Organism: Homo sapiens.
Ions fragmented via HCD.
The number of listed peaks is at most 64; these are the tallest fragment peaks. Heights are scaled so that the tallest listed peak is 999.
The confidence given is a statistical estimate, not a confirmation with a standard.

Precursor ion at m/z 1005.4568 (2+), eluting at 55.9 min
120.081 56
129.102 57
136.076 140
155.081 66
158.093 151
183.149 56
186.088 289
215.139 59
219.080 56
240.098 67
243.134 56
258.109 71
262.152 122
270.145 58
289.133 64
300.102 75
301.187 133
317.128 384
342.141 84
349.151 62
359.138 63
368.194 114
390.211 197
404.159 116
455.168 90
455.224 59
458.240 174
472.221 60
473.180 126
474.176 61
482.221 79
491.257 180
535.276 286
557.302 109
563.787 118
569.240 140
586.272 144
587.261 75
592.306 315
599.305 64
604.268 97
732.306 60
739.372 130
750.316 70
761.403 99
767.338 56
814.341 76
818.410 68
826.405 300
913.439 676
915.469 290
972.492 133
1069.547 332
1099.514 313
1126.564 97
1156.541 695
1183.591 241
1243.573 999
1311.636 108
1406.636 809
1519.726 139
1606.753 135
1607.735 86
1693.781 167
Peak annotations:
120.081,F immonium
136.076,Y immonium
158.093,a2
186.088,b2
219.080,int(MS)
262.152,y2
289.133,a3
300.102,b3-NH3
317.128,b3
390.211,y4
404.159,b4
473.180,b5-H2O
491.257,y5
586.272,b6-H2O
592.306,y6
739.372,y7
750.316,b7-NH3
767.338,b7
826.405,y8
913.439,y9
1099.514,y10
1156.541,y11
1243.573,y12
1406.636,y13
1519.726,y14
1606.753,y15
1693.781,y16
Rank 1: NAMSSLYSGWSSFTTGASR
Reliability: very high, 99%
Runners-up: none close
Mods: none
Theoretical neutral mass: 2008.8949 Da
Precursor error: +2.1 ppm
Matched intensity: 64%
Cleavages seen: 15 of 18
Protein match: ADP-ribosylation factor GTPase-activating protein 1 (ARFGAP1, Q8N6T3)
Order not fixed by the main ion series: N1-A2, G16-A17, S18-R19